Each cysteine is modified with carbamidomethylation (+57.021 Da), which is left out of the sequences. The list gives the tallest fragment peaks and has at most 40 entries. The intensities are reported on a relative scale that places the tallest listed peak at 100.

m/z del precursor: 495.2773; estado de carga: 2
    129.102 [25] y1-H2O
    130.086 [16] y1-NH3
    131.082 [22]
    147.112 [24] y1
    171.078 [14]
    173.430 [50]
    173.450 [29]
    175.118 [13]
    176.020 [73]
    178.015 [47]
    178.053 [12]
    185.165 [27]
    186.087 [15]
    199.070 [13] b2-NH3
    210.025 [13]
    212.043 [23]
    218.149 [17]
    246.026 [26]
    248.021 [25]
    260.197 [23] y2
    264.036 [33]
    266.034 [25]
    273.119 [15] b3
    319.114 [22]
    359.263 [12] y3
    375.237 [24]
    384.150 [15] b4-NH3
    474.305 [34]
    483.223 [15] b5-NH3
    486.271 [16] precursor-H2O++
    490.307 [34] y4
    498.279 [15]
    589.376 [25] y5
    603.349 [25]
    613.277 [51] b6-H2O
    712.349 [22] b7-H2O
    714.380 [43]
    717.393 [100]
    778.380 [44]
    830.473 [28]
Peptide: QSGQVMVLK
Conf.: 99%
Mods: none
Chemical formula: C42H76N12O13S
Theoretical neutral mass: 988.5376 Da
Precursor error: +2.5 ppm
Matched intensity: 28%
Bonds covered: 6 of 8
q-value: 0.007
Source protein: Dual specificity testis-specific protein kinase 1 (Tesk1, O70146)
Position in protein: 73-81
Protein's organism: Mus musculus
Observed mass: 988.540 Da
Order not fixed by the main ion series: Q1-G3

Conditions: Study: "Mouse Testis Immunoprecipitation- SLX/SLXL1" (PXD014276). The origin of the sample is Mus musculus. Proteins were cut into peptides with trypsin. Fragmentation was carried out by HCD.